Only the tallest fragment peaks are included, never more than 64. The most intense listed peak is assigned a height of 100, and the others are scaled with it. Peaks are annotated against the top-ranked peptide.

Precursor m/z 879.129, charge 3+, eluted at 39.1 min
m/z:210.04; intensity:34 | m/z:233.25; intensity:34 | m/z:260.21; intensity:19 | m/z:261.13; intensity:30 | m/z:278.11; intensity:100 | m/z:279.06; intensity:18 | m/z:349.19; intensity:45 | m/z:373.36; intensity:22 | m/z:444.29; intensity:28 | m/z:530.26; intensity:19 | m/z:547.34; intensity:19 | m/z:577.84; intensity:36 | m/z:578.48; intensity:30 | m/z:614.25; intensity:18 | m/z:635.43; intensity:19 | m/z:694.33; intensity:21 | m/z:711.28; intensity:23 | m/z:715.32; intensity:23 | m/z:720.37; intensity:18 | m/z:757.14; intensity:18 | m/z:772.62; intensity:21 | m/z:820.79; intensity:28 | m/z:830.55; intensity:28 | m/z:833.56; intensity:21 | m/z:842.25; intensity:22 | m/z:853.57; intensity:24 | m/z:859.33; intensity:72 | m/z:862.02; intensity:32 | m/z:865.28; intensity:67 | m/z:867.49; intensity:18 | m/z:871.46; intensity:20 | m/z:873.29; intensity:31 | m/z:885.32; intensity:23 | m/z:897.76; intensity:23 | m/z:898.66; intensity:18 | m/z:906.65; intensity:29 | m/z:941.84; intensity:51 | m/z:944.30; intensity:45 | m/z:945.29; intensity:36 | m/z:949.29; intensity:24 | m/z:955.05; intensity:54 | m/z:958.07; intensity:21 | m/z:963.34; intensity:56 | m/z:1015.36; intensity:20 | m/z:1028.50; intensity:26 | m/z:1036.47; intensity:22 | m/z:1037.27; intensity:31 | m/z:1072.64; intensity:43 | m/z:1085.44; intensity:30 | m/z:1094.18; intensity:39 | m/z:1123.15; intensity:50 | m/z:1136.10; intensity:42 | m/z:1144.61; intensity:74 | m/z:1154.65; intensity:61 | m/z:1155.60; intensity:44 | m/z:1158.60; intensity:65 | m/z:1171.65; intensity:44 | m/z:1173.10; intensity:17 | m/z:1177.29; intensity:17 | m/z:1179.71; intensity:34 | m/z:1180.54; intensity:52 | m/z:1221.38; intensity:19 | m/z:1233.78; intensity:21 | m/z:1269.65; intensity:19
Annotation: 260.21 y_2; 373.36 y_3; 444.29 y_4; 614.25 y_6; 715.32 y_7; 830.55 y_8; 944.30 y_9; 1154.65 y_11; 577.84 y_11^2+; 1269.65 y_12; 635.43 y_12^2+; 842.25 y_15^2+; 906.65 y_16^2+; 963.34 y_17^2+; 1036.47 y_18^2+; 1144.61 y_20^2+; 1179.71 y_21^2+; 278.11 b_2; 349.19 b_3; 711.28 b_6; 694.33 b_6-17; 873.29 prec-18^3+; 1155.60 y_11 isotope
Peptide matches: {"YNATNFLEK[Carbamyl]NKDPLNDTAVALLK": "low, 45%", "YNATNFLEKNK[Carbamyl]DPLNDTAVALLK": "low, 45%"}
The fragments leave the site open.
Protein match: Myosin-3 (myo-3, P12844)
Protein positions: 593-615
Neutral mass: 2634.365 Da

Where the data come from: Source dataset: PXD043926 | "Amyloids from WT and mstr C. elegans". The sample under study is from Caenorhabditis elegans. Sample conditions: strain: N2; genotype: wild type; material: whole worms; time: young adult; extract: amyloid enrichment (water-recovered, NaCl-precipitated insoluble fraction). Digestion was done with trypsin. Fragment spectra were generated by HCD and measured on Orbitrap Fusion Lumos. Fragments were measured at unit resolution, so match them within 0.5 m/z.